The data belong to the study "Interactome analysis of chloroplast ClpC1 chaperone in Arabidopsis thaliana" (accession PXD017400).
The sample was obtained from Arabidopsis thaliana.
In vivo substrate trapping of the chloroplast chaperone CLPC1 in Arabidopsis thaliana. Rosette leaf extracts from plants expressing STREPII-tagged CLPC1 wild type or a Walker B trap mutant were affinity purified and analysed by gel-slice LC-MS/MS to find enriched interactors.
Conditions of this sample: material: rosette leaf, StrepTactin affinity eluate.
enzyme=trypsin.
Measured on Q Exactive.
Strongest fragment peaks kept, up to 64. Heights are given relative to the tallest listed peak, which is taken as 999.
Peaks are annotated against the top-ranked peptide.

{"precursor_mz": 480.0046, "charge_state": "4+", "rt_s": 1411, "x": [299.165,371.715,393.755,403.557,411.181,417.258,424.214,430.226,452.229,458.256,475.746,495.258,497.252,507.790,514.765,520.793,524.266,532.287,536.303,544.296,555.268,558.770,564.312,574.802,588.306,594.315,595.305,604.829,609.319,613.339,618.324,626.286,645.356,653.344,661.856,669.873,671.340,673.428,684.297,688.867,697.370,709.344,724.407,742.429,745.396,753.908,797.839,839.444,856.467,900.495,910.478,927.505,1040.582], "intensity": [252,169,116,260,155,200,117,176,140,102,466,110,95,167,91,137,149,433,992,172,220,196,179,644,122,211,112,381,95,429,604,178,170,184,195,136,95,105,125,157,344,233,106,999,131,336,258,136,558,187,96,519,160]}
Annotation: 458.256 y7++ | 507.790 y8++ +V | 536.303 y9++ +G | 604.829 y10++ +H | 403.557 y10+++ | 661.856 y11++ +N | 697.370 y12++ +A | 753.908 y13++ +L | 411.181 b3 +HC(cam)L | 524.266 b4 +L | 595.305 b5 +A | 709.344 b6 +N | 558.770 b10++ | 671.340 y5-NH3 | 653.344 y11-NH3++ | 688.867 y12-NH3++ | 745.396 y13-NH3++ | 475.746 prec-NH3++++
Shortlist:
#1 HC(cam)LLANHGVNIEDLRR (prob. 99%)
Modified residues: carbamidomethylation on C2
Molecular formula: C80H133N29O24S
Monoisotopic mass: 1915.9799 Da
Intensity explained: 36%
Bonds covered: 8 of 15
Order not fixed by the main ion series: H1-L3, I11-R16
Another precursor seems to contribute: VINALANPIDGRGK (3+, m/z 479.95): 417.258 y4 | 532.287 y5 | 856.467 y8 | 927.505 y9 | 1040.582 y10